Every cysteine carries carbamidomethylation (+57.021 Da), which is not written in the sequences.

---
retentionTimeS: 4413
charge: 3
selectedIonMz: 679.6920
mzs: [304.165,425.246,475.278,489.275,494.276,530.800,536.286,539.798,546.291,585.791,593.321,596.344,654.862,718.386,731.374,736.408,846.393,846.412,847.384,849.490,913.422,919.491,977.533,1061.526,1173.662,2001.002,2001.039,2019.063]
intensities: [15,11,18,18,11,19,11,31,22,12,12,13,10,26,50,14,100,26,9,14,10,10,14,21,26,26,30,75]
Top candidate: LEHGVSLLQTLDGQELER
ID confidence: 99%
Chemical formula: C87H145N25O31 | Calculated mass: 2036.0538 Da | Share of listed intensity explained: 61% | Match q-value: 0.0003
Assignments: 304.165 y2+ | 425.246 b8++ | 489.275 b9++ | 530.800 b10-H2O++ | 536.286 b5+ | 539.798 b10++ | 546.291 y4+ | 585.791 y10-H2O++ | 596.344 b11++ | 718.386 b7-H2O+ | 731.374 y6+ | 736.408 b7+ | 846.393 y7+ | 849.490 b8+ | 977.533 b9+ | 1173.662 b11-H2O+

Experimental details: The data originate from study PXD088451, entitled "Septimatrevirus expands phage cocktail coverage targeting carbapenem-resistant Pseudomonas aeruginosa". Proteins were digested with trypsin. Acquisition instrument: timsTOF HT.